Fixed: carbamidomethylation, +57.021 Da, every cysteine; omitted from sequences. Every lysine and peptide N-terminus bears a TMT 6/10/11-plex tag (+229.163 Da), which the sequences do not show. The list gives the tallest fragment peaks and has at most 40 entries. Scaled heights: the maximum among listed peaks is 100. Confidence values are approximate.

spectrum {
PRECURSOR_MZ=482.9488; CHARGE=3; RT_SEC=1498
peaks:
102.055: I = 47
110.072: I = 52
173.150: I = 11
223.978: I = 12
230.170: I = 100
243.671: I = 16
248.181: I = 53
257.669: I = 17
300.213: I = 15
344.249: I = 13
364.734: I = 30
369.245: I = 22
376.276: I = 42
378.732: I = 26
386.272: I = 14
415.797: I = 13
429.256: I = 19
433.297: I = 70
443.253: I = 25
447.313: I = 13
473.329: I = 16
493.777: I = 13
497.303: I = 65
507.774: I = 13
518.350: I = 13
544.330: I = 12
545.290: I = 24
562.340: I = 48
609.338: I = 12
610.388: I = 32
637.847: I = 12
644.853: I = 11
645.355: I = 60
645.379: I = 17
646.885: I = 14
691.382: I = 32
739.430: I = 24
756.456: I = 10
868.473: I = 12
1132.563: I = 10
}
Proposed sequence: RQLEEEGK, probability 99%
Modifications: only the fixed ones; Elemental formula: C56[13C]8H109N15[15N]2O20; Mass error: +0.1 ppm; Share of listed intensity explained: 55%; Backbone bonds with an ion: 6 of 7; Protein match: Myosin-6 (Myh6, Q02566); Protein positions: 1319-1326; Precursor neutral mass: 1445.825 Da
Fragment assignments:
230.170	whole tag
433.297	y2
497.303	b2-17
562.340	y3
102.055	imm(E)
376.276	y1
610.388	b3-17
691.382	y4
378.732	b4^2
443.253	b5^2
739.430	b4-17
257.669	b2^2
386.272	b1
507.774	b6^2
544.330	y3-18
868.473	b5-17
756.456	b4

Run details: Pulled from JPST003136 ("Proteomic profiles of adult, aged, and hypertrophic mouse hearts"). Sample origin: Mus musculus. Sample details: strain: C57BL/6J; material: heart left ventricle. Protein digestion was performed with trypsin. Instrument: Q Exactive (fragmentation by HCD).